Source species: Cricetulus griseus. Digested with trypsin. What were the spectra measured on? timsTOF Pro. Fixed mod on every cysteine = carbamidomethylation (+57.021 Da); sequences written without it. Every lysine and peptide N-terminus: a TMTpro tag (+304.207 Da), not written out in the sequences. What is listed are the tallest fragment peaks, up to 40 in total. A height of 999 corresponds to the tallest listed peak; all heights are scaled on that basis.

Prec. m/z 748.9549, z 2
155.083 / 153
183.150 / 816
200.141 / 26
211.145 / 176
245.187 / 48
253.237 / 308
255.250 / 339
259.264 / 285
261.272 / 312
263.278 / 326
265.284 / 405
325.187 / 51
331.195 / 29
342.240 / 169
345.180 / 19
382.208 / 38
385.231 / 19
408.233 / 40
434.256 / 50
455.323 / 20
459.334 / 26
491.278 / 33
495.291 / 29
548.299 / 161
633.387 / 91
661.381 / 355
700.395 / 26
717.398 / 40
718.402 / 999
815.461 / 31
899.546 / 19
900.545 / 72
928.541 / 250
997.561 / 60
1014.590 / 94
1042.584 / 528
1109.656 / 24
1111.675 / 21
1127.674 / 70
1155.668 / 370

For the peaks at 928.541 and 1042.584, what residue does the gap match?
The gap amounts to 114.043; the matching residue is asparagine (N) at residue mass 114.043.

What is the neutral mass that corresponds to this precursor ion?
1495.895 Da, found by subtracting 1.00728 from the m/z and multiplying the difference by 2.

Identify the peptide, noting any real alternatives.
- EGGLGPLNIPLL - 99%

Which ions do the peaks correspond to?
b5	718.402
internal PL-CO	183.150
b8	1042.584
b9	1155.668
b4	661.381
b7	928.541
internal PL	211.145
y3	342.240
b3	548.299
internal GP	155.083
a8	1014.590
a4	633.387
a7	900.545
a9	1127.674
internal PLN	325.187
b1	434.256
y2	245.187
internal GPLN	382.208
b2	491.278
b6	815.461
b5-H2O	700.395
y4	455.323

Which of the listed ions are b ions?
b1, b2, b3, b4, b5, b6, b7, b8 and b9.